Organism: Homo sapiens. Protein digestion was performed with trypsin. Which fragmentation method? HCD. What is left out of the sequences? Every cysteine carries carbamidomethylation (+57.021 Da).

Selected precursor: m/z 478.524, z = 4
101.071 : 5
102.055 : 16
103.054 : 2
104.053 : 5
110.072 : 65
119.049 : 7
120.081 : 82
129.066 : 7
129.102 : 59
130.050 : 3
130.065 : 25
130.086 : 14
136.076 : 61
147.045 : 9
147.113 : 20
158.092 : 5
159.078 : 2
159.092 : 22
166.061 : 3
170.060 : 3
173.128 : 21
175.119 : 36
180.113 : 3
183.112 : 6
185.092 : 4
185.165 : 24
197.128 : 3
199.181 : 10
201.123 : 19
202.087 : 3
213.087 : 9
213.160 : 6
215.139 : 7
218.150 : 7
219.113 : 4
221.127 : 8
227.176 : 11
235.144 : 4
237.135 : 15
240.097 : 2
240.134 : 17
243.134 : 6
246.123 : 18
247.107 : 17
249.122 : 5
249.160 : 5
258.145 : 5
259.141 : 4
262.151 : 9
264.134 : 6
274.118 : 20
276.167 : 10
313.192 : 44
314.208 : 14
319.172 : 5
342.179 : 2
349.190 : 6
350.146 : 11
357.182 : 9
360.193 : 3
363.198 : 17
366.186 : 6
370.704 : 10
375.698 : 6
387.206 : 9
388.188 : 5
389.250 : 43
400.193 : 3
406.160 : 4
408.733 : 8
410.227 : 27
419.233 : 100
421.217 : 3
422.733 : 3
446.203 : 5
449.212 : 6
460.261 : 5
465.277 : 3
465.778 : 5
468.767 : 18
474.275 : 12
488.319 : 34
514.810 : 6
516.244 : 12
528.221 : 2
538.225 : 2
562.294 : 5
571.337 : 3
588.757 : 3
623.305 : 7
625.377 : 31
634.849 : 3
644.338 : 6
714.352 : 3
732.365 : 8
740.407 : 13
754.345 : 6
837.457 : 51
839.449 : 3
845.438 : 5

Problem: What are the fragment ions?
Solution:
y1 +R 175.119
y2 +T 276.167
y3 +I 389.250
y4 +V 488.319
y5 +H 625.377
y5++ 313.192
y6 +D 740.407
y6++ 370.704
y7 +P 837.457
y7++ 419.233
y8++ +V 468.767
y1-NH3 158.092
y2-NH3 259.141
y7-H2O++ 410.227
b2-H2O 274.118
b3-H2O 387.206
b3-NH3 388.188
b4-H2O 516.244
b5-H2O 644.338
b6-H2O++ 366.186
b7-NH3 845.438
b7-H2O++ 422.733
b11-H2O++ 634.849
a1 101.071
a2 264.134
internal SL-CO 173.128
internal SL-H2O 183.112
internal PD-CO 185.092
internal LV-CO 185.165
internal VP 197.128
internal LL-CO 199.181
internal SL 201.123
internal PD 213.087
internal LV 213.160
internal IT 215.139
internal LL 227.176
internal HV 237.135
internal EK-H2O 240.134
internal IE 243.134
internal EK 258.145
internal SLL 314.208
internal PDH 350.146
internal VPDH 449.212
internal PDHVI 562.294
Imm-E 102.055
Imm-H 110.072
Imm-Y 136.076

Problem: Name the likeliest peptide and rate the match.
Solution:
- QYIEKSLLVPDHVITR | 99%